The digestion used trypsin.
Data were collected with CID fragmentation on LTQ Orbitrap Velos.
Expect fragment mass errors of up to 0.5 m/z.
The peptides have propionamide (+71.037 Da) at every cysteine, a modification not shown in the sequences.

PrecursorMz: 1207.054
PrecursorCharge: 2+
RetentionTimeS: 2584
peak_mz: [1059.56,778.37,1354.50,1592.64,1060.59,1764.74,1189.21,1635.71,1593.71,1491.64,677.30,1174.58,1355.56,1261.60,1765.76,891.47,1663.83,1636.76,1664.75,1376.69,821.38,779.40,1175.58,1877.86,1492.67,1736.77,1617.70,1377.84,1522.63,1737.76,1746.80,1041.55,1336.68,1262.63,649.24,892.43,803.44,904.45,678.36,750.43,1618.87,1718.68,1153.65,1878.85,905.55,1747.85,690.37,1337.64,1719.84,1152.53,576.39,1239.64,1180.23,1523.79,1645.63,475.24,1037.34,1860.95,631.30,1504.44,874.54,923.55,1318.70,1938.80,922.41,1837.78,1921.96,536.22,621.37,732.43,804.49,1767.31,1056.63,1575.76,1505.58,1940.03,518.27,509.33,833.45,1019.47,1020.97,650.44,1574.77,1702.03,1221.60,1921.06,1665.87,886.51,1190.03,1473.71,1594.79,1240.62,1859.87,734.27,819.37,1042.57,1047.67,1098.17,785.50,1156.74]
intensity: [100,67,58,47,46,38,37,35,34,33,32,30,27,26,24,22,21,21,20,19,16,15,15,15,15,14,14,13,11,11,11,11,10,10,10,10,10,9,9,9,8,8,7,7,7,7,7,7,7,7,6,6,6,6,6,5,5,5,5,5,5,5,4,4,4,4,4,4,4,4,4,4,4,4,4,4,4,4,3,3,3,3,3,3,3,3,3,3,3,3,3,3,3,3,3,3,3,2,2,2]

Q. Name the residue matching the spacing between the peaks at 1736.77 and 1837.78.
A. Peak-to-peak difference 101.01; matches threonine (T), residue mass 101.05.

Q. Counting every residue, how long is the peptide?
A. 23 residues in total.

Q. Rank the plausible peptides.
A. AETAYITATDDSDPALTTTGQDR
Estimated probability: 0.99

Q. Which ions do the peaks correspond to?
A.
| m/z | ion |
|---|---|
| 1059.56 | y10 |
| 778.37 | y7 |
| 1354.50 | b13 |
| 1592.64 | y15 |
| 1060.59 | y10 isotope |
| 1764.74 | y17 |
| 1635.71 | b16 |
| 1593.71 | y15 isotope |
| 1491.64 | y14 |
| 677.30 | y6 |
| 1174.58 | y11 |
| 1355.56 | b13 isotope |
| 1261.60 | y12 |
| 1765.76 | y17 isotope |
| 891.47 | y8 |
| 1663.83 | y16 |
| 1636.76 | b16 isotope |
| 1664.75 | y16 isotope |
| 1376.69 | y13 |
| 821.38 | b8 |
| 779.40 | y7 isotope |
| 1175.58 | y11 isotope |
| 1877.86 | y18 |
| 1492.67 | y14 isotope |
| 1736.77 | b17 |
| 1617.70 | b16-H2O |
| 1377.84 | y13 isotope |
| 1522.63 | b15 |
| 1737.76 | b17 isotope |
| 1746.80 | y17-H2O |
| 1041.55 | y10-H2O |
| 1336.68 | b13-H2O |
| 1262.63 | y12 isotope |
| 649.24 | b6 |
| 892.43 | y8 isotope |
| 803.44 | b8-H2O |
| 904.45 | b9-H2O |
| 678.36 | y6 isotope |
| 750.43 | b7 |
| 1618.87 | b16-H2O isotope |
| 1718.68 | b17-H2O |
| 1878.85 | y18 isotope |
| 1337.64 | b13-H2O isotope |
| 1719.84 | b17-H2O isotope |
| 1152.53 | b11 |
| 576.39 | y5 |
| 1239.64 | b12 |
| 1523.79 | b15 isotope |
| 1645.63 | y16-H2O |
| 475.24 | y4 |
| 1037.34 | b10 |
| 1938.80 | b19 |
| 922.41 | b9 |
| 1837.78 | b18 |
| 536.22 | b5 |
| 621.37 | a6 |
| 732.43 | b7-H2O |
| 804.49 | b8-H2O isotope |
| 1056.63 | y20++ |
| 1575.76 | y15-NH3 |
| 518.27 | b5-H2O |
| 1019.47 | b10-H2O |
| 1020.97 | y19++ |
| 650.44 | b6 isotope |
| 1574.77 | y15-H2O |
| 1221.60 | b12-H2O |
| 1473.71 | y14-H2O |
| 1240.62 | b12 isotope |
| 1859.87 | y18-H2O |

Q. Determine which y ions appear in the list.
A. y4, y5, y6, y7, y8, y10, y11, y12, y13, y14, y15, y16, y17, y18, y19 and y20.

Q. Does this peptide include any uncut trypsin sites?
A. No missed cleavages.